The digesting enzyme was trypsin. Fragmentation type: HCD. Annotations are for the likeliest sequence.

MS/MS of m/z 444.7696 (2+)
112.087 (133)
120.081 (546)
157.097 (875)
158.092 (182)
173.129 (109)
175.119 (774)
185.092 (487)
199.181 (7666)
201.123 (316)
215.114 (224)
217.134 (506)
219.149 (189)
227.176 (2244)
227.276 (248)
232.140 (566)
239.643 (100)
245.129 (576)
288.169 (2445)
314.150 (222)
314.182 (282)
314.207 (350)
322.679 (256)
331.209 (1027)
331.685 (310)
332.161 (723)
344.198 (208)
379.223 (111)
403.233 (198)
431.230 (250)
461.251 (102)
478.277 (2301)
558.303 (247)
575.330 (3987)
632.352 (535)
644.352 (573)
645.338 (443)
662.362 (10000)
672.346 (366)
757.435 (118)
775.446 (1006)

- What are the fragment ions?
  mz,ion
112.087,imm R-17
120.081,imm F
157.097,internal VG
158.092,y1-17
173.129,internal IS-28
175.119,y1
185.092,internal SP
199.181,a2
201.123,internal IS
215.114,y2-17
217.134,internal PF-28
227.176,b2
232.140,y2
239.643,y4^2
245.129,internal PF
288.169,y5^2
314.150,internal SPF-18
314.182,y3-17
314.207,b3
322.679,y6-18^2
331.209,y3
331.685,y6^2
332.161,internal SPF
344.198,internal PFV
379.223,y7-18^2
431.230,internal SPFV
461.251,y4-17
478.277,y4
558.303,y5-17
575.330,y5
644.352,y6-18
645.338,y6-17
662.362,y6
757.435,y7-18
775.446,y7

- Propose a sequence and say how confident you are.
  1. LISPFVGR (confidence 99%)

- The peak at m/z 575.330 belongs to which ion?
  At m/z 575.330 the ion is y5, which denotes the last 5 residues (PFVGR), charge 1+.

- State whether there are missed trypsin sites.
  No, none.

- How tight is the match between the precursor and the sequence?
  Theory gives m/z 444.7687; the error is then +2.0 ppm.

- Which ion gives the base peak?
  What appears at m/z 662.362 is y6, namely the last 6 residues (SPFVGR), charge 1+.